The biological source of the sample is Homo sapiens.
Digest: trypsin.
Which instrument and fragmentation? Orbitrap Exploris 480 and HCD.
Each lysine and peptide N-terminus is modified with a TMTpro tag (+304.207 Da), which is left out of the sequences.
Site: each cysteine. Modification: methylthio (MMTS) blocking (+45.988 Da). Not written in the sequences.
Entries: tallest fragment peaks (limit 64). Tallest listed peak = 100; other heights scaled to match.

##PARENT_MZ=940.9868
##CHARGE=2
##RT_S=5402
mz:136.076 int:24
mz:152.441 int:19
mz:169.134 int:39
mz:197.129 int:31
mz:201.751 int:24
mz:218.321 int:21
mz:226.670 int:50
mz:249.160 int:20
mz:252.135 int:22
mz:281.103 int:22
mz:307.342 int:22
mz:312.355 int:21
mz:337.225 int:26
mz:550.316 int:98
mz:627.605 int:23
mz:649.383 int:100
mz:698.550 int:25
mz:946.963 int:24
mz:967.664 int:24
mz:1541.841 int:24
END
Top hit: SSAVPPGLPVYLDLC, possible
Neutral mass: 1879.959 Da
Assignments: 136.08 (imm(Y)) | 252.14 (int(PPG)) | 281.10 (y2) | 550.32 (b3) | 649.38 (b4)